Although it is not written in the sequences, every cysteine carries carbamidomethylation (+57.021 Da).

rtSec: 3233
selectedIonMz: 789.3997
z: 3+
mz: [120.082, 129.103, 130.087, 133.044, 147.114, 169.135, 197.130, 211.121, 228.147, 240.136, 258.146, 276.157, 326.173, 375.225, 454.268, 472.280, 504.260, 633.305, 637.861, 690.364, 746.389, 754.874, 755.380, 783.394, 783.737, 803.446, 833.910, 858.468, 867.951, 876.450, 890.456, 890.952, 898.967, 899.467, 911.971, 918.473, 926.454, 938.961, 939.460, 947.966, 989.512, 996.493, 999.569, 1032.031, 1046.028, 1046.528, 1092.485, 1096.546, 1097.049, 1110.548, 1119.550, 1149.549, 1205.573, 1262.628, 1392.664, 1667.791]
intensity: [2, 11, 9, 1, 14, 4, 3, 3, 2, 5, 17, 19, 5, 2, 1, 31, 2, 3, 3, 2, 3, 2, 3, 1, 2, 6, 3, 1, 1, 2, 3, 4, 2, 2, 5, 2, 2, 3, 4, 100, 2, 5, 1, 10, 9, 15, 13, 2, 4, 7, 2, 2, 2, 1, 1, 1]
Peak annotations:
* 147.114 = y1
* 276.157 = y2
* 375.225 = y3
* 472.280 = y4
* 858.468 = y8
* 637.861 = y11++
* 228.147 = b2
* 504.260 = b4
* 633.305 = b5
* 746.389 = b6
* 1092.485 = b9
* 1205.573 = b10
* 754.874 = b12++
* 833.910 = b14++
* 890.456 = b15++
* 947.966 = b16++
* 996.493 = b17++
* 1046.028 = b18++
* 1110.548 = b19++
* 129.103 = y1-H2O
* 130.087 = y1-NH3
* 258.146 = y2-H2O
* 454.268 = y4-H2O
* 211.121 = b2-NH3
* 938.961 = b16-H2O++
* 939.460 = b16-NH3++
* 169.135 = PV-CO internal
* 197.130 = PV internal
* 326.173 = LDP internal
* 120.082 = imm(F)
* 133.044 = imm(C(cam))
* 755.380 = b12++ isotope
* 890.952 = b15++ isotope
* 1046.528 = b18++ isotope
Possible peptides:
1. ARFEELCADLFRGTLDPVEK (very strong)
Formula: C104H164N28O33S | Calculated mass: 2365.1736 Da | Precursor error: +1.5 ppm | Explained intensity: 84% | Precursor neutral mass: 2365.177 Da | Stretches of unproven order: A1-R2, F3-E4, C7-D9, F11-R12, G13-T14

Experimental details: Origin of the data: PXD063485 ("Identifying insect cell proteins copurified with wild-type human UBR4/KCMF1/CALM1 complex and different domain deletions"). Source species: Trichoplusia ni. Protease for the digest: trypsin. Acquired on Orbitrap Exploris 480 with HCD.